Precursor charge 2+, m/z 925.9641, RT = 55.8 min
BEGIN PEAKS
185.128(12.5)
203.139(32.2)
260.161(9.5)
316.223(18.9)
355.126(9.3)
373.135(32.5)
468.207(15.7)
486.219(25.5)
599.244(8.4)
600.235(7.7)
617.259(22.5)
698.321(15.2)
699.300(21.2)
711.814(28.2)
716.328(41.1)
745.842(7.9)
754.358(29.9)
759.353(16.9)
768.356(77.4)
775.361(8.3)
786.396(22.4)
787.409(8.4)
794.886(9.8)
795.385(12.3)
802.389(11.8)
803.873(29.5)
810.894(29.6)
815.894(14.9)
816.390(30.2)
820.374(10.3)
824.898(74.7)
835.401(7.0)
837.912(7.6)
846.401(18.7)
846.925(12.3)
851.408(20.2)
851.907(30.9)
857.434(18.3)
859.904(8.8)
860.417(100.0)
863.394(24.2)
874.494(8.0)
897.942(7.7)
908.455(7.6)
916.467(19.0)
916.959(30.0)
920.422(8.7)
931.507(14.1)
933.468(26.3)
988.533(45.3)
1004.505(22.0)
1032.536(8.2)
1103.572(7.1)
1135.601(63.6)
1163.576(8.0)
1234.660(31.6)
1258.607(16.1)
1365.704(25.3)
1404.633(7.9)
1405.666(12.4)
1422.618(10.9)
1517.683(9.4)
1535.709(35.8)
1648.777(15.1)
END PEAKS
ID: ENEIMVFGGSKDDLLAL
Reliability: 99%
Calculated monoisotopic mass: 1849.9132 Da; Precursor error: +0.3 ppm; Matched intensity: 71%; Order taken from the database: E1-E3, S10-D13
Fragment annotation:
  860.42 b16++
  768.36 b14++
  824.90 b15++
  1135.60 y11
  988.53 y10
  716.33 b6
  1535.71 b14
  373.14 b3
  203.14 y2
  1234.66 y12
  851.91 b16-NH3++
  816.39 b15-NH3++
  916.96 precursor-H2O++
  711.81 b13++
  486.22 b4
  1365.70 y13
  863.39 b7
  617.26 b5
  699.30 b6-NH3
  851.41 b16-H2O++
  316.22 y3
  759.35 b14-H2O++
  468.21 b4-H2O
  698.32 b6-H2O
  1648.78 b15
  815.89 b15-H2O++
  931.51 y9
  185.13 y2-H2O
  1422.62 b13
  1517.68 b14-H2O
  355.13 b3-H2O
  920.42 b8
  599.24 b5-H2O
  874.49 y8
  600.24 b5-NH3
  835.40 a7

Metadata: Sample details: run type: standard. Precursor fragmentation: HCD. These are synthetic peptides, not a digest.